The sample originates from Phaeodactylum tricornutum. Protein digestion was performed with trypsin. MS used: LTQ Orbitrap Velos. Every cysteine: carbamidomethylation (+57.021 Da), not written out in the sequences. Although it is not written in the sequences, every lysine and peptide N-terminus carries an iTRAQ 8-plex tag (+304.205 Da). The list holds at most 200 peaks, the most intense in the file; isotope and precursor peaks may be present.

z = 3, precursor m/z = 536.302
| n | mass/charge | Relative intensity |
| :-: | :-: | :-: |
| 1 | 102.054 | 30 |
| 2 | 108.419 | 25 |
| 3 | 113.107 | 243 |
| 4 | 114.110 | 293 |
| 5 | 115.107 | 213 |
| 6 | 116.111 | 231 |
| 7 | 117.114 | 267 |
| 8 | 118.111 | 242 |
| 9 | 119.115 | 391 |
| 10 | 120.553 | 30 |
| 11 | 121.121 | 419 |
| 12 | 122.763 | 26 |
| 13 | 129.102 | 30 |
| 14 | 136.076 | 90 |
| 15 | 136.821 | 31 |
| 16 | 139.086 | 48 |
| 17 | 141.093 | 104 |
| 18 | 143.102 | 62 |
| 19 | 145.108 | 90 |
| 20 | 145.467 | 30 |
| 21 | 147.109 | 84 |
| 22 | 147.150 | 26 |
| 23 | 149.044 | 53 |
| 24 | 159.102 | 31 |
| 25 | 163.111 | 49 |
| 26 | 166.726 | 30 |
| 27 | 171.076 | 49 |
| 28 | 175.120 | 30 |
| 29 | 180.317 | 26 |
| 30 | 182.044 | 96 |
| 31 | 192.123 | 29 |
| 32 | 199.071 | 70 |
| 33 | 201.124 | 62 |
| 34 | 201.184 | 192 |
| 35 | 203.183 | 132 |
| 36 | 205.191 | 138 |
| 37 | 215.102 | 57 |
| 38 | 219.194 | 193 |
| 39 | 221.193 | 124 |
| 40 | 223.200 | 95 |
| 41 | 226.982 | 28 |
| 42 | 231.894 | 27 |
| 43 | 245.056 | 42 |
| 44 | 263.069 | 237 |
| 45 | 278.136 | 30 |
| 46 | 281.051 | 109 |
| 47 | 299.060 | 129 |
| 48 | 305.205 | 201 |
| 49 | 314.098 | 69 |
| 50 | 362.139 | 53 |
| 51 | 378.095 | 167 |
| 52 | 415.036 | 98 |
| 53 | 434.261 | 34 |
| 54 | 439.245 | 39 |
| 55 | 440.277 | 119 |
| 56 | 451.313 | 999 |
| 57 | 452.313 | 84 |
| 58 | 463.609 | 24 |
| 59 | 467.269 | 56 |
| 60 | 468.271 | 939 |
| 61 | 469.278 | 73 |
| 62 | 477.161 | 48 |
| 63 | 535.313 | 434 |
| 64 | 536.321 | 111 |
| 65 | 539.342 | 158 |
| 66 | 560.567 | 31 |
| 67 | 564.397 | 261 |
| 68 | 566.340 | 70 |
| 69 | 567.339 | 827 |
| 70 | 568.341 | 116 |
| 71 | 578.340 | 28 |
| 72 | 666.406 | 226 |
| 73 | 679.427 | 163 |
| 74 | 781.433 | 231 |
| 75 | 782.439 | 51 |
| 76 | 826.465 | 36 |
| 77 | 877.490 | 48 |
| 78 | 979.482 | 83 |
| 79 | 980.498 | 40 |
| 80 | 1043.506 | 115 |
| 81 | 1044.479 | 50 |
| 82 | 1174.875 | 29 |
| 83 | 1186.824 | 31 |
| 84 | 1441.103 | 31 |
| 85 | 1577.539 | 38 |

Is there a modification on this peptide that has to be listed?
Yes, this peptide has oxidation on M5.

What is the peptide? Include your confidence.
YVVDM(+15.99)DLK (0.99)

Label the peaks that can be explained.
reporter	113.107
reporter	114.110
reporter	115.107
reporter	116.111
reporter	117.114
reporter	118.111
reporter	119.115
reporter	121.121
imm(Y)	136.076
VD internal	215.102
DM(+15.99) internal	263.069
DM(+15.99)D internal	378.095
a1	440.277
y1	451.313
y1 isotope	452.313
b1	468.271
b1 isotope	469.278
VDM(+15.99)D internal	477.161
a2	539.342
y2	564.397
b2	567.339
b2 isotope	568.341
b3	666.406
y3	679.427
b4	781.433
b4 isotope	782.439
y5-64	877.490

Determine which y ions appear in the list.
y1, y2 and y3.